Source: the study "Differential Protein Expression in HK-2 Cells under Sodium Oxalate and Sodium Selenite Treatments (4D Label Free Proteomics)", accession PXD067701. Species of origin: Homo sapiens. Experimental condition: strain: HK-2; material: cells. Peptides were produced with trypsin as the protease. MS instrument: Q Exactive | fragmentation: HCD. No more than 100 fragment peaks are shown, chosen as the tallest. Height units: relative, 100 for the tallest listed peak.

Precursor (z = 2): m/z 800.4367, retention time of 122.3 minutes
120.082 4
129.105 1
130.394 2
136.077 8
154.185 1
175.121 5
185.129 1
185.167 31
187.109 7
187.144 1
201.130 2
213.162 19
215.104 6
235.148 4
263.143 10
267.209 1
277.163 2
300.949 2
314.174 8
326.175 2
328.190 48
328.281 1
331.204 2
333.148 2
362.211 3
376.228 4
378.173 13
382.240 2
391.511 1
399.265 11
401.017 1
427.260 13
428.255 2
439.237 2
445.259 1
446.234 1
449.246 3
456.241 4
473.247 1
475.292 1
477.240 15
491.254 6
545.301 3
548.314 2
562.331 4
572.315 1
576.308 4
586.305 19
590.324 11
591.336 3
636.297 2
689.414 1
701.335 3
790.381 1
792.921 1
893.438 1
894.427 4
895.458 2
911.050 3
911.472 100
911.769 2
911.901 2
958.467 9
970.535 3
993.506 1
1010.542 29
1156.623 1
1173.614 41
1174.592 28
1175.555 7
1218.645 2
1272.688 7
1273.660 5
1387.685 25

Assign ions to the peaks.
120.082 is imm F, 136.077 is imm Y, 175.121 is y1, 185.167 is a2, 187.109 is internal VD-28, 213.162 is b2, 215.104 is internal VD, 235.148 is internal VY-28, 263.143 is internal VY, 314.174 is internal VDV, 326.175 is internal PLD, 328.190 is b3, 362.211 is internal VYV, 378.173 is internal DVY, 399.265 is a4, 427.260 is b4, 439.237 is y3, 456.241 is y7^2+, 473.247 is internal PLDF, 477.240 is internal VDVY, 562.331 is a5, 572.315 is b5-18, 586.305 is y4, 590.324 is b5, 701.335 is y5, 911.472 is y7, 993.506 is y8-17, 1010.542 is y8, 1173.614 is y9, 1272.688 is y10

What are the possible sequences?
{"IVDVYVPLDFYTR": "confident"}

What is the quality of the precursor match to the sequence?
+15.2 ppm, based on a calculated m/z of 800.4245.